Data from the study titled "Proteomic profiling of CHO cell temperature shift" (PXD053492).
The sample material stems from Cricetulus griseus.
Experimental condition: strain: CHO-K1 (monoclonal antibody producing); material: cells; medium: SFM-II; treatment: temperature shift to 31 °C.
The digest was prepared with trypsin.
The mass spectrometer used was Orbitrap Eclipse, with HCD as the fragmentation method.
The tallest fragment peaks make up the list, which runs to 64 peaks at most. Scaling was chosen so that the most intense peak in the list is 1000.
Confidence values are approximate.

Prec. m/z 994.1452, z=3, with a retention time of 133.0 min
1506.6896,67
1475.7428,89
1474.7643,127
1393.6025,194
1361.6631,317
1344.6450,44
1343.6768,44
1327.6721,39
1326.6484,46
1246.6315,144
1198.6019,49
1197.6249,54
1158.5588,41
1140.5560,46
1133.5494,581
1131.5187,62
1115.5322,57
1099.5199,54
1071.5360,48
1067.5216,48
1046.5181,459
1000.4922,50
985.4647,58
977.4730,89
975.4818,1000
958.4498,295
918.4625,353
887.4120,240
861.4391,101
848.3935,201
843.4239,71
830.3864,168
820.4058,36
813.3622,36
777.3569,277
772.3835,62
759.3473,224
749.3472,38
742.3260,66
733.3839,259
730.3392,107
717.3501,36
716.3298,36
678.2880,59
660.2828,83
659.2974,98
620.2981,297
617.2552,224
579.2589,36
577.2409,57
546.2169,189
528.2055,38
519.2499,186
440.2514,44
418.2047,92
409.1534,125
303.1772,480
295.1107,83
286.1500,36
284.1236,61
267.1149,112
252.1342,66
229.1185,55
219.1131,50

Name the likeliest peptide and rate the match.
1. YMNPATVAPDAFDIIDLSAGGQLTTDQR	high, 99%

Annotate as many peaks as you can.
internal AF	219.11
internal DI	229.12
a2	267.11
internal APD	284.12
y2-NH3	286.15
b2	295.11
y2	303.18
b3	409.15
y3	418.20
internal PATVA	440.25
y4	519.25
internal PDAFD	546.22
b5	577.24
y5	620.30
internal PDAFDI	659.30
b6-H2O	660.28
b6	678.29
y6	733.38
b7-H2O	759.35
b7	777.36
a8	820.41
b8-H2O	830.39
y7-H2O	843.42
b8	848.39
y7	861.44
y8	918.46
y9-NH3	958.45
y9	975.48
y10	1046.52
y11-H2O	1115.53
b11	1131.52
y11	1133.55
y12	1246.63
y26(2+)	1343.68
y13-NH3	1344.65
y13	1361.66
b13	1393.60
b14	1506.69

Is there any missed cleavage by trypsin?
None.

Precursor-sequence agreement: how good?
With a calculated m/z of 994.1501, the error comes to -4.9 ppm.

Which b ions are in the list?
b2, b3, b5, b6, b7, b8, b11, b13 and b14.

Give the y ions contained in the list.
y2, y3, y4, y5, y6, y7, y8, y9, y10, y11, y12, y13 and y26.